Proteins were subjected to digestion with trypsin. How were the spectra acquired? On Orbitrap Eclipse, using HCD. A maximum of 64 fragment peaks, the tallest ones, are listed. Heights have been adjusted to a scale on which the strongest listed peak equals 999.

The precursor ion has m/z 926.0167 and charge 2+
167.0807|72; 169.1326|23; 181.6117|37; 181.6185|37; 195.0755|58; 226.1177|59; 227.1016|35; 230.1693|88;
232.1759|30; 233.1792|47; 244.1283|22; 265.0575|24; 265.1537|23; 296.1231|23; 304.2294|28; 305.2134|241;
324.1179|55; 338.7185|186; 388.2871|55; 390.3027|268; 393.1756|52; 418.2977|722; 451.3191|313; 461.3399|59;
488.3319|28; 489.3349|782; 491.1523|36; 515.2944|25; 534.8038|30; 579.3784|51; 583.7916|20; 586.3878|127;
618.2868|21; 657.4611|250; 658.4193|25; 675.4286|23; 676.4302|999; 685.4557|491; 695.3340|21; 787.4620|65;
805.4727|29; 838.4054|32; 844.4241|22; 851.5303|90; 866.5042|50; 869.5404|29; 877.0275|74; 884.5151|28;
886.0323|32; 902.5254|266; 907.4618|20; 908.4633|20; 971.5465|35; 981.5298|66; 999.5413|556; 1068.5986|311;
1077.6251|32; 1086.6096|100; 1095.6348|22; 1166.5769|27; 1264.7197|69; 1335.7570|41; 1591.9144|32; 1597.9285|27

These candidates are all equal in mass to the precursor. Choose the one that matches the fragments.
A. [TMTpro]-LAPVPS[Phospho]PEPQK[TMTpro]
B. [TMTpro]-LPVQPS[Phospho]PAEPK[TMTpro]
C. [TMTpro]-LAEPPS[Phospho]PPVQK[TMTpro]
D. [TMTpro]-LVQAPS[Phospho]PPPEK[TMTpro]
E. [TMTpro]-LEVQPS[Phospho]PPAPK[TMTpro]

A ([TMTpro]-LAPVPS[Phospho]PEPQK[TMTpro]).

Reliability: almost certain
Explained peaks: 226.1177 internal-PQ, 227.1016 internal-PE, 265.0575 internal-PS[Phospho], 305.2134 tag ion, 390.3027 a_1, 418.2977 b_1, 451.3191 y_1, 461.3399 a_2, 489.3349 b_2, 491.1523 internal-PS[Phospho]PE, 534.8038 y_7-H3PO4(2+), 579.3784 y_2, 583.7916 y_7(2+), 586.3878 b_3, 657.4611 a_4, 658.4193 y_3-H2O, 676.4302 y_3, 685.4557 b_4, 787.4620 y_4-H2O, 805.4727 y_4, 851.5303 b_6-H3PO4, 877.0275 parent-H3PO4(2+), 884.5151 y_5-H2O, 902.5254 y_5, 971.5465 y_6-H3PO4, 1068.5986 y_7-H3PO4, 1077.6251 b_8-H3PO4, 1166.5769 y_7, 1264.7197 y_9-H3PO4, 1335.7570 y_10-H3PO4